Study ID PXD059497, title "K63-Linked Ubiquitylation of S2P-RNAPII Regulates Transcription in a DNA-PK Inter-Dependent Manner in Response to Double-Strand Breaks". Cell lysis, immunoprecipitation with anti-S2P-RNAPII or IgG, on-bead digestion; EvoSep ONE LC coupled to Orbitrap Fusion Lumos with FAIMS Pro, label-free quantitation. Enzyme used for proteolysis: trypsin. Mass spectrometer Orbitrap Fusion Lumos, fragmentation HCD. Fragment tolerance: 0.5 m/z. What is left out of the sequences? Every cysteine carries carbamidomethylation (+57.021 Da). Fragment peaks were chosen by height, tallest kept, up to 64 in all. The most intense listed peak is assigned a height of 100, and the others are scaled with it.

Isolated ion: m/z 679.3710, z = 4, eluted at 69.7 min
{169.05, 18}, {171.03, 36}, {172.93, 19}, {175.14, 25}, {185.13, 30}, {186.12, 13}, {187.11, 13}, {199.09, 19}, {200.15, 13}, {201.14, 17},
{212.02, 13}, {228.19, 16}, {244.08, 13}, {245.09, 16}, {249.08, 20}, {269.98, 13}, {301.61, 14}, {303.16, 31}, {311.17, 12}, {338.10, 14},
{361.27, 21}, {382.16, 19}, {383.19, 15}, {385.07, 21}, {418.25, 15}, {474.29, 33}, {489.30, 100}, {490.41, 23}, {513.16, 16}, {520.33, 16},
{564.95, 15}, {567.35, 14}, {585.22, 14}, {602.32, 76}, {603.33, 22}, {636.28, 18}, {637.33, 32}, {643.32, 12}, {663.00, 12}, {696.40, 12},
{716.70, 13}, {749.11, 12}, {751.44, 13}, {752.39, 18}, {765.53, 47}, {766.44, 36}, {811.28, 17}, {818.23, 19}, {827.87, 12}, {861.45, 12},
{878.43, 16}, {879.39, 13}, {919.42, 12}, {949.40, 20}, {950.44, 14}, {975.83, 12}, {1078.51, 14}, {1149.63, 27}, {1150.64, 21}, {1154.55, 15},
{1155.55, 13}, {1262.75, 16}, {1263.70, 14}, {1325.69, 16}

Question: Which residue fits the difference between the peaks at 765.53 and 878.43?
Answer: The gap is 112.90, which matches leucine or isoleucine (L/I), residue mass 113.08.

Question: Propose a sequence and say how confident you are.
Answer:
1) GLQTVHINENFAKLAEALYIADRK, probability 0.99

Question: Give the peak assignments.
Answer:
mz,ion
489.30,y4
602.32,y5
765.53,y6
171.03,b2
303.16,y2
1149.63,y10
490.41,y4 isotope
603.33,y5 isotope
1150.64,y10 isotope
949.40,y8
382.16,b4-H2O
636.28,b6
245.09,y4²⁺
878.43,y7
1262.75,y11
418.25,y3
1263.70,y11 isotope
301.61,y5²⁺
950.44,y8 isotope
1078.51,y9
663.00,b12²⁺
861.45,y7-NH3
975.83,b18²⁺
919.42,b17²⁺
696.40,y12²⁺

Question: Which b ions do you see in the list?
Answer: b2, b6, b12, b17 and b18.

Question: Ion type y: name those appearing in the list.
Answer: y2, y3, y4, y5, y6, y7, y8, y9, y10, y11 and y12.